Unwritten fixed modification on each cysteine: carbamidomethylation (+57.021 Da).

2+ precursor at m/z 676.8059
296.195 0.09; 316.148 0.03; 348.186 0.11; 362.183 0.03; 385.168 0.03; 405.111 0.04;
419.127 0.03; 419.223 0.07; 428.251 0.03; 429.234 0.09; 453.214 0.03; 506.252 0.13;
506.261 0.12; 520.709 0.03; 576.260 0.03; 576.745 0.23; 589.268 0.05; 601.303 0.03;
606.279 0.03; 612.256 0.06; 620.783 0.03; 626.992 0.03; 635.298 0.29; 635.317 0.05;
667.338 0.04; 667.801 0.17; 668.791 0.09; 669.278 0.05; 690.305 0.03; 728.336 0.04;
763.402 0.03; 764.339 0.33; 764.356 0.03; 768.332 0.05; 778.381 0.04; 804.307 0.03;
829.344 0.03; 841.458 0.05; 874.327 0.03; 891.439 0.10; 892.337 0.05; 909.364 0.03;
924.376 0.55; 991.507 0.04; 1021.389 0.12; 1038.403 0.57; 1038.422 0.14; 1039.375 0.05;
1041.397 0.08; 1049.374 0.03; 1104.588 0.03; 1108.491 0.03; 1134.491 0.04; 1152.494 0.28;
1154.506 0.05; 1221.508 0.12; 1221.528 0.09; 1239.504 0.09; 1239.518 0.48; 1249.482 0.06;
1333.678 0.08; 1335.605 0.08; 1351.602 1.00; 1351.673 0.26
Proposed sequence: ISLN(deam)CEESASNK
Probability: 80%
Not ruled out: anything else 20%
Neutral mass: 1351.597 Da
Identified fragments: 296.195 b3-H2O+, 316.148 internal-SLN(deam), 348.186 y3+, 419.223 y4+, 429.234 b4+, 506.261 y5+, 576.745 y10++, 589.268 b5+, 635.298 y6+, 667.801 p-H2O++, 764.339 y7+, 829.344 b7-H2O+, 924.376 y8+, 1021.389 y9-H2O+, 1134.491 y10-H2O+, 1152.494 y10+, 1221.508 y11-H2O+, 1239.518 y11+

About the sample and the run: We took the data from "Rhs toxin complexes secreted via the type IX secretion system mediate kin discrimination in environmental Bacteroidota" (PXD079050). Sample origin: Chryseobacterium nematophagum. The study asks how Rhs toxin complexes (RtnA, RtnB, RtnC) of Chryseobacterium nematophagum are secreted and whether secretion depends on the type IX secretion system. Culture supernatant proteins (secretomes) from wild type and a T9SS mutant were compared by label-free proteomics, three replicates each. The proteins underwent trypsin digestion. Analysis was carried out on timsTOF HT.